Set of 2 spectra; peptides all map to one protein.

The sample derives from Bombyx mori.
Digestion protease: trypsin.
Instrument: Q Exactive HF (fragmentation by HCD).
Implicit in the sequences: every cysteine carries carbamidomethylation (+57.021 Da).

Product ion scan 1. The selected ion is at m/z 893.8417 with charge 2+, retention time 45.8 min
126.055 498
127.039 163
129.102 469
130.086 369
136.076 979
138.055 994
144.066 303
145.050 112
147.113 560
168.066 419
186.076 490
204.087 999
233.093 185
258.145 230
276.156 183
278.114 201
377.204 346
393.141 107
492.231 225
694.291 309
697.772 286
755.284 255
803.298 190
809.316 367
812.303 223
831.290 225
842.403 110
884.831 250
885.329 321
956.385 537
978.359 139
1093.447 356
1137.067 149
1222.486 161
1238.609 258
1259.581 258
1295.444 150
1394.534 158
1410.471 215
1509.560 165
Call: YNDGDEHFDSDDTEK
Certainty: 0.99
Assigned peaks: Y immonium = 136.076, y1+ = 147.113, y8+ = 956.385, y1-H2O+ = 129.102, y1-NH3+ = 130.086, y7+ = 809.316, y9+ = 1093.447, y3+ = 377.204, parent-NH3++ = 885.329, y6+ = 694.291, y12++ = 697.772, y13++ = 755.284, parent-H2O++ = 884.831, y2-H2O+ = 258.145, b7+ = 831.290, y4+ = 492.231, y14++ = 812.303, b12+ = 1410.471, b2+ = 278.114, y14-H2O++ = 803.298, y2+ = 276.156, y13+ = 1509.560, y10+ = 1222.486, y12+ = 1394.534, b11+ = 1295.444, b8+ = 978.359, b3+ = 393.141

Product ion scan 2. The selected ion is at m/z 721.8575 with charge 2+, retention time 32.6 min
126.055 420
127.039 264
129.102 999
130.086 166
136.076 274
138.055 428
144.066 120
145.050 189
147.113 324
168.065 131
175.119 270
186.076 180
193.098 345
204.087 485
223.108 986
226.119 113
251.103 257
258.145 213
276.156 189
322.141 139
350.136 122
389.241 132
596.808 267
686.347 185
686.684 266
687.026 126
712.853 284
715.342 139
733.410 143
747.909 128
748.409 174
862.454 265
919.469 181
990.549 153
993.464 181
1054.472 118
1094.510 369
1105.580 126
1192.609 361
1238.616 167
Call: SYSDKEESKLEK
Certainty: 0.99
Assigned peaks: y1-H2O+ = 129.102, a2+ = 223.108, y10+ = 1192.609, y1+ = 147.113, parent-H2O++ = 712.853, Y immonium = 136.076, y10++ = 596.808, y7+ = 862.454, b2+ = 251.103, y2-H2O+ = 258.145, y2+ = 276.156, y1-NH3+ = 130.086, y8+ = 990.549, y6+ = 733.410, y3+ = 389.241, y9+ = 1105.580, b9+ = 1054.472

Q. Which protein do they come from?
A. Sericin 2 (Ser2, D2WL76).